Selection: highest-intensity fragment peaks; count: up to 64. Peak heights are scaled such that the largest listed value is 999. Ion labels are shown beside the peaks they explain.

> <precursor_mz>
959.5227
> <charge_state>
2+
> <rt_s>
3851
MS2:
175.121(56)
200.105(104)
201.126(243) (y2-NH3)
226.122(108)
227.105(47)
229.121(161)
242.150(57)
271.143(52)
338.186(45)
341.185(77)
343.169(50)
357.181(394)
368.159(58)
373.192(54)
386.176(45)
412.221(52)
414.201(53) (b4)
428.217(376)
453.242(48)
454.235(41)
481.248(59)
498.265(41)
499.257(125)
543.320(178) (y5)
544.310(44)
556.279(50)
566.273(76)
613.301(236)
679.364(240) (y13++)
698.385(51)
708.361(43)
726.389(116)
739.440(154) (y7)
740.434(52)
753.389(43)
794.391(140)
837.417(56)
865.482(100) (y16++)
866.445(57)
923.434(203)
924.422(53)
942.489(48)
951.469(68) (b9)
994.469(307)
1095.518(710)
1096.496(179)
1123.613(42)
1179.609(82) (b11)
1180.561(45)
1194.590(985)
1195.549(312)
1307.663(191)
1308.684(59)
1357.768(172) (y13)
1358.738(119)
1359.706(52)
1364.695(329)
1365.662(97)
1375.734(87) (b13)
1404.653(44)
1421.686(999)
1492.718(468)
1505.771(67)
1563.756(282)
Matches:
#1 STPQFPHGVIDPVPEVAK - 0.35
Precursor neutral mass: 1917.031 Da

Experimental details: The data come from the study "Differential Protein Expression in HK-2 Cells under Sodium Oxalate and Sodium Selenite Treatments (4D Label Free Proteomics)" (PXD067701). Sample species: Homo sapiens. Sample conditions: strain: HK-2; material: cells. Proteins were proteolysed with trypsin. How were the spectra acquired? On Q Exactive, using HCD.